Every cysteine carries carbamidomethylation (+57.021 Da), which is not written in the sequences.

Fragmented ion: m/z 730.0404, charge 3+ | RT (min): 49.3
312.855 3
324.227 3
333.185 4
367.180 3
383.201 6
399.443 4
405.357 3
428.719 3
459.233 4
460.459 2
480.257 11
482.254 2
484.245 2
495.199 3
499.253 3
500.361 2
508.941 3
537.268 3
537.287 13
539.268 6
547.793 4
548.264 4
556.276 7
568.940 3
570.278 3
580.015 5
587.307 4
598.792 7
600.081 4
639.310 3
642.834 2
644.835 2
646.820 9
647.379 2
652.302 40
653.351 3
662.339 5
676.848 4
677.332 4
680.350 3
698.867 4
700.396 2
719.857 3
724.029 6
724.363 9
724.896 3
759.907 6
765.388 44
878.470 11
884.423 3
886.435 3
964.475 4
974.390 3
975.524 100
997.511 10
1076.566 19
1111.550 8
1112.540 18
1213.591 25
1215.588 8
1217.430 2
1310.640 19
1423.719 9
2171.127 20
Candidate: SNSIHPTFIDTPILDGFSAR
Probability: 0.99
Molecular formula: C98H150N26O31; Share of listed intensity explained: 72%; Bond coverage: 11 of 19; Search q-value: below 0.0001; From protein: D-xylose 1-dehydrogenase (CCNA_00246, A0A0H3C5H2); Protein positions: 188-207
Assignments: internal PIL at 324.227 | y3 at 333.185 | y7++ at 383.201 | y4 at 480.257 | b9++ at 499.253 | y5 at 537.287 | b5 at 539.268 | b10-NH3++ at 548.264 | y11-H2O++ at 587.307 | b11-NH3++ at 598.792 | b12-H2O++ at 646.820 | y6 at 652.302 | precursor-H2O+++ at 724.029 | precursor-NH3+++ at 724.363 | b14-H2O++ at 759.907 | y7 at 765.388 | y8 at 878.470 | b8 at 884.423 | y9 at 975.524 | b9 at 997.511 | y10 at 1076.566 | b10 at 1112.540 | b11 at 1213.591 | b12 at 1310.640 | b13 at 1423.719

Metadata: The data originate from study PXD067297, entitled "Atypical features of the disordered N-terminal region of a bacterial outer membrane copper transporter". The sample was prepared from Caulobacter vibrioides NA1000. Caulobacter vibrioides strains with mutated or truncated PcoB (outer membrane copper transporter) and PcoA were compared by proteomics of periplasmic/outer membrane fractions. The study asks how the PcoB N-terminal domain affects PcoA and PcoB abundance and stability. Sample details: strain: NA1000; medium: PYE. The sample was digested using trypsin. Measurements were performed with timsTOF Pro as the instrument.